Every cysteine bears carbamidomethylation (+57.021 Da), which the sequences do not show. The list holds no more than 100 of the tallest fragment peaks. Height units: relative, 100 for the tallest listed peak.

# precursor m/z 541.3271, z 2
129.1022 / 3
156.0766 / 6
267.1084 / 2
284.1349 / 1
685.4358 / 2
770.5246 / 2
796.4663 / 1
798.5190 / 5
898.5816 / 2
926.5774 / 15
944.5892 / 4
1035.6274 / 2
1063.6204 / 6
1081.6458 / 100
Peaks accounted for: y1 156.0766; y2 284.1349; b6 685.4358; b7 798.5190; b8 926.5774; y2-NH3 267.1084; a7 770.5246; a8 898.5816; p 1081.6458
Leading candidate: SVKRTLLQH, probability 35%; RLSSKLIQH, probability 25%; IRSSKLIQH, probability 20%; something else, probability 20%
Precursor neutral mass: 1080.640 Da

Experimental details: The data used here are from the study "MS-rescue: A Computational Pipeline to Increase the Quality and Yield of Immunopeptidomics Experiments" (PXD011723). Sampled organism(s): Homo sapiens. Proteolytic digestion was not part of the sample preparation. These spectra were measured on Orbitrap Fusion Lumos.